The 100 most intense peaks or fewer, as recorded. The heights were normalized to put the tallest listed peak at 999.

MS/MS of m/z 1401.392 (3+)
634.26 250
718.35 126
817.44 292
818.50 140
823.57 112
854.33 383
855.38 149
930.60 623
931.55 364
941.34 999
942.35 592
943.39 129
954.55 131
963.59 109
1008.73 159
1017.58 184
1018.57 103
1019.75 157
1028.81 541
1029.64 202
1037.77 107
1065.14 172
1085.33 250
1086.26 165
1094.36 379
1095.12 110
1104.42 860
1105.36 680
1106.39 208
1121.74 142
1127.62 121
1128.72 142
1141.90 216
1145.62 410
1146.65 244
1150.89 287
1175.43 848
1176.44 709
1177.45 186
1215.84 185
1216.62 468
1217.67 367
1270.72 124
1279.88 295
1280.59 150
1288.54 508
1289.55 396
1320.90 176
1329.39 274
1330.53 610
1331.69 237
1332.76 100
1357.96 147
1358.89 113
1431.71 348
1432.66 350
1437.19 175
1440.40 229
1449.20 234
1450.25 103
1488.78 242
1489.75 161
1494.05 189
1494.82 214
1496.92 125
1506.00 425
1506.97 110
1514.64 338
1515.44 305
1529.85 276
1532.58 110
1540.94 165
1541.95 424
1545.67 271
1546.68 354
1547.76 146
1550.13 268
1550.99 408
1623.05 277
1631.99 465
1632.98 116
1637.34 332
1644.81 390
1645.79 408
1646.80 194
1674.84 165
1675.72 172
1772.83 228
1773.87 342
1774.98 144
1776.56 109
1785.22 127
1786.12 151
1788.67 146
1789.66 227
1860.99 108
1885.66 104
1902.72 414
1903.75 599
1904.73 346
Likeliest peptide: [+304.2071]-ALTQVLSQANTGGVQSTLLLNNEGSLLAYSGYGDTDAR
How sure: near certain
PTMs: a TMTpro tag on the N-terminus
Calculated monoisotopic mass: 4201.1463 Da
Share of listed intensity explained: 60%
Bond coverage: 23 of 37
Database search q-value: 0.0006
Order not fixed by the main ion series: A1-Q4, G13-V14, S16-T17, N22-E23, G24-L26, G31-Y32, G33-R38
Peak annotations: y6 (634.26); b4 (718.35); b5 (817.44); b5 iso1 (818.50); y8 (854.33); y8 iso1 (855.38); b6 (930.60); b6 iso1 (931.55); y9 (941.34); y9 iso1 (942.35); y19²⁺ (1008.73); b7 (1017.58); b7 iso1 (1018.57); y20²⁺ (1065.14); b19²⁺ (1094.36); y10 (1104.42); y10 iso1 (1105.36); y21²⁺ (1121.74); b8-H2O (1127.62); b8 (1145.62); b8 iso1 (1146.65); b20²⁺ (1150.89); y11 (1175.43); y11 iso1 (1176.44); y23²⁺ (1215.84); b9 (1216.62); b9 iso1 (1217.67); y24²⁺ (1279.88); y12 (1288.54); y12 iso1 (1289.55); b23²⁺ or y25²⁺ (1329.39); b24²⁺ or y26²⁺ (1357.96); b11 (1431.71); b11 iso1 (1432.66); y28²⁺ (1437.19); b12 (1488.78); b12 iso1 (1489.75); b27²⁺ (1514.64); b28-H2O²⁺ (1540.94); y15 (1545.67); b28²⁺ (1550.13); b14 (1644.81); b14 iso1 (1645.79); b30²⁺ or y16 (1674.84); b15 (1772.83); b32²⁺ (1785.22); y17 (1788.67); y18 (1902.72); y18 iso1 (1903.75)

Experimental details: Sample source (organism): Homo sapiens. The sample: material: retina (macular punch inferior to fovea); mixed in multiplex: post-mortem interval 12 h and 18 h, 7 donors; fraction: high pH fraction 31% acetonitrile. The enzyme used for digestion was trypsin. Spectra were acquired by CID fragmentation; the instrument was Orbitrap Eclipse. Fragment tolerance: 0.5 m/z.